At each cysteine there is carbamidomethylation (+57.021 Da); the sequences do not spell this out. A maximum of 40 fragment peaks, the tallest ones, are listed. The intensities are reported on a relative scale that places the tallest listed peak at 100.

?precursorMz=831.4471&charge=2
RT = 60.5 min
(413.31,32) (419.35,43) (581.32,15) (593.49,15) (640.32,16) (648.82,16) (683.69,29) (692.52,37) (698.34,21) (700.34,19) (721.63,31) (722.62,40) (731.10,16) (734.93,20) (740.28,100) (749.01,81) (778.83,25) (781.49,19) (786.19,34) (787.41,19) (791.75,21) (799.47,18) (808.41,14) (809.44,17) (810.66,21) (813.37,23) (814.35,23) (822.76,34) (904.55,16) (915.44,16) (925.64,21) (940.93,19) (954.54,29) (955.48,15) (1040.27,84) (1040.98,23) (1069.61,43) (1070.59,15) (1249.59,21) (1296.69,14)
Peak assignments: [(581.32, "b(5)-H2O"), (593.49, "y(5)"), (648.82, "b(11)(2+)"), (692.52, "b(12)(2+)"), (749.01, "b(13)(2+)"), (808.41, "b(7)-H2O"), (809.44, "b(7)-NH3"), (822.76, "precursor-H2O(2+)"), (954.54, "b(8)"), (955.48, "b(8)+i"), (1069.61, "b(9)"), (1070.59, "b(9)+i"), (1296.69, "b(11)")]
Ranking:
1. KNVKENIQDNISLF	high
Monoisotopic mass: 1660.8784 Da; Precursor mass error: +0.7 ppm; Share of listed intensity explained: 31%; Cleavages seen: 5 of 13; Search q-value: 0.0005; Taxon: Homo sapiens; Observed mass: 1660.880 Da; Order not fixed by the main ion series: K1-Q8, N10-I11

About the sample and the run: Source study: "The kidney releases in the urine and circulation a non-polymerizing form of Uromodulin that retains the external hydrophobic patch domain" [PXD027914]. The sample analysed here came from Homo sapiens. Sample details: method: Orbitrap Fusion Lumos, chymotrypsin digest, CID. Protein digestion was performed with chymotrypsin. The technique used to fragment the peptides was CID. Fragment masses are of low resolution, good to about 0.5 m/z.